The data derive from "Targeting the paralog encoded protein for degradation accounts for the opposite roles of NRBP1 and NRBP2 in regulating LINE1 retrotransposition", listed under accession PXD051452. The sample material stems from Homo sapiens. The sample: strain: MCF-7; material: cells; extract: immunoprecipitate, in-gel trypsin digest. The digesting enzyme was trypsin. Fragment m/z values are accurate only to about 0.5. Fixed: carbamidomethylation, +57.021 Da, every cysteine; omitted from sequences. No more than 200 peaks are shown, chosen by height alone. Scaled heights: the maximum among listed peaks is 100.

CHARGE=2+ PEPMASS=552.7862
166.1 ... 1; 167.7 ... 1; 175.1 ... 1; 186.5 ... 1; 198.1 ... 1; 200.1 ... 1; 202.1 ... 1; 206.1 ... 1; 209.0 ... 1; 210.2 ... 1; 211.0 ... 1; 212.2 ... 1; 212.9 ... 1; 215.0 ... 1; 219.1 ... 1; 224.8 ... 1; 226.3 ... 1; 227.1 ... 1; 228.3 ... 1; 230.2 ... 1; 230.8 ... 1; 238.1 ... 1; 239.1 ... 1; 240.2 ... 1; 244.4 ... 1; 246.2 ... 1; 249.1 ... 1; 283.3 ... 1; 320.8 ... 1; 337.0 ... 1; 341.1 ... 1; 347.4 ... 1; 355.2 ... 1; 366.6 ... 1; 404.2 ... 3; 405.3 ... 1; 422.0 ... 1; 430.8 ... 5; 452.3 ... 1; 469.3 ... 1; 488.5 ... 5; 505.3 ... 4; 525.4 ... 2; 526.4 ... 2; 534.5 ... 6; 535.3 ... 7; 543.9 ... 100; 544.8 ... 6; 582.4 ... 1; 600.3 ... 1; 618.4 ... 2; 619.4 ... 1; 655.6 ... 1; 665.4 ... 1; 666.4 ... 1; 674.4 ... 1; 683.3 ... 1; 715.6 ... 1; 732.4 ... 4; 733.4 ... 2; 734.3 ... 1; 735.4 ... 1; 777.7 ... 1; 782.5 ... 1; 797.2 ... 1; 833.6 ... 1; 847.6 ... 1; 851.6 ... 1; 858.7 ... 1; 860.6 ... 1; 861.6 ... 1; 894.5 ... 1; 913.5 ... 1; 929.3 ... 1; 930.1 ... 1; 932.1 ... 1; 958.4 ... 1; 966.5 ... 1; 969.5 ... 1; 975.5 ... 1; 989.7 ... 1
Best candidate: EDKNLTGTAR, probability 0.99
Molecular formula: C44H77N15O18; Precursor mass error: +0.7 ppm; Intensity explained: 72%; Cleavages seen: 4 of 9; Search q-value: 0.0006; Source protein: Casein kinase I isoform alpha (CSNK1A1, P48729); Taxon: Homo sapiens
Peak identities:
543.9 → parent-H2O^2
430.8 → y8^2
732.4 → y7
505.3 → y5
404.2 → y4
733.4 → y7 iso1
405.3 → y4 iso1